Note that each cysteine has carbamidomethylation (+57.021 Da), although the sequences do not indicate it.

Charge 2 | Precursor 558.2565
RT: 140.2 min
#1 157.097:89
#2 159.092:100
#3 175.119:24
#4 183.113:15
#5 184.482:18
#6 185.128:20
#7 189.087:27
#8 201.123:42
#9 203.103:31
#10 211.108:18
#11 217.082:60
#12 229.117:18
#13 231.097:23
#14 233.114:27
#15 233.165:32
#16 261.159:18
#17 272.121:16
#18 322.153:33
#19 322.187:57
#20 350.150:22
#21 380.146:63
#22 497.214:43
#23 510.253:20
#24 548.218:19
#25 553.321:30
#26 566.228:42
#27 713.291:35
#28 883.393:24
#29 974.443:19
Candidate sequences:
  SEYWFIGVD - 99%
Monoisotopic mass: 1114.4971 Da | Intensity explained: 62% | Cleavages seen: 5 of 8 | Protein match: Uncharacterized protein aq_1075 (aq_1075, O67169) | Order taken from the database: S1-E2, I6-G7, V8-D9
Annotated peaks:
#1 157.097:89 <int(GV)>
#2 159.092:100 <W immonium>
#3 175.119:24 <n/a>
#4 183.113:15 <n/a>
#5 184.482:18 <n/a>
#6 185.128:20 <n/a>
#7 189.087:27 <a2>
#8 201.123:42 <n/a>
#9 203.103:31 <n/a>
#10 211.108:18 <n/a>
#11 217.082:60 <b2>
#12 229.117:18 <n/a>
#13 231.097:23 <n/a>
#14 233.114:27 <y2>
#15 233.165:32 <int(FI-CO)>
#16 261.159:18 <int(FI)>
#17 272.121:16 <y3-H2O>
#18 322.153:33 <int(YW-CO)>
#19 322.187:57 <n/a>
#20 350.150:22 <int(YW)>
#21 380.146:63 <b3>
#22 497.214:43 <n/a>
#23 510.253:20 <n/a>
#24 548.218:19 <b4-H2O>
#25 553.321:30 <n/a>
#26 566.228:42 <b4>
#27 713.291:35 <b5>
#28 883.393:24 <b7>
#29 974.443:19 <n/a>

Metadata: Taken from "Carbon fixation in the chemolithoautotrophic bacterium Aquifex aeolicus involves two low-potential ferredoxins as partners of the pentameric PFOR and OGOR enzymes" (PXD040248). Sample species: Aquifex aeolicus. Recorded for this sample: strain: VF5; material: cells; medium: SME mineral medium with H2/CO2 and thiosulfate; time: late exponential phase; extract: soluble fraction. The sample was digested using trypsin. Acquisition: HCD on Q Exactive.